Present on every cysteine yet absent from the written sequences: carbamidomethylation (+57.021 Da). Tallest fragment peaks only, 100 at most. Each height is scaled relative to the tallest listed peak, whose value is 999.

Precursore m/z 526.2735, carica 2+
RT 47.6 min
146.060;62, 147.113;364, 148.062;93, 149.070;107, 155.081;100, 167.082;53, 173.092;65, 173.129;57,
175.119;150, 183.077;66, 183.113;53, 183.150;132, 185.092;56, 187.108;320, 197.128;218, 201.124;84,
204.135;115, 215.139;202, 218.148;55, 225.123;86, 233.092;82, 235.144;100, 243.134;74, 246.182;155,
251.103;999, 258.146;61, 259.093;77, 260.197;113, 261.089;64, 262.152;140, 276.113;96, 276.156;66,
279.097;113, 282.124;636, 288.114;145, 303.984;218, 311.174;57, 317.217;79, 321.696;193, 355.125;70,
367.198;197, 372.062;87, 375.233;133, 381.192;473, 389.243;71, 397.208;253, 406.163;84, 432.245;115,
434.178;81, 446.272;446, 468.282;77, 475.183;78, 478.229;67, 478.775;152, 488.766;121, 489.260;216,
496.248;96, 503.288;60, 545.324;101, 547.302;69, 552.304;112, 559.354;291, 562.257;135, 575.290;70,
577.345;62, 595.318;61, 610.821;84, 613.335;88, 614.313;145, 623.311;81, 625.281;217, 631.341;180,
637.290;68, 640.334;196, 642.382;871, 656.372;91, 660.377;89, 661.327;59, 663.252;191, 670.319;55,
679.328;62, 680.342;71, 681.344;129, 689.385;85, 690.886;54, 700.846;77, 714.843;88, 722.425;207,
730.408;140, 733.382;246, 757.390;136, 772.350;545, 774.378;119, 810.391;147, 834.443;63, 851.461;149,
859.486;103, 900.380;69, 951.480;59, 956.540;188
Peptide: EAEYIALSR
Match probability: 90%
Molecular formula: C46H74N12O16; Theoretical neutral mass: 1050.5346 Da; Error: -2.0 ppm; Share of listed intensity explained: 12%; Protein match: von Willebrand factor A domain-containing protein 8 (VWA8, F1MIM5); Neutral mass: 1050.532 Da
Labelled peaks: a2 173.092 | y1 175.119 | b2-H2O 183.077 | y2 262.152 | y3 375.233 | y4 446.272 | b4-H2O 475.183 | y5 559.354 | y6 722.425 | y7-NH3 834.443 | y7 851.461

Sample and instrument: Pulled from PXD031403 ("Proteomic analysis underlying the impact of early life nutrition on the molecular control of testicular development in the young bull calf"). The specimen is from Bos taurus. The sample: material: testes parenchyma. For digestion, trypsin was used. Precursors were fragmented using HCD; instrument: Q Exactive.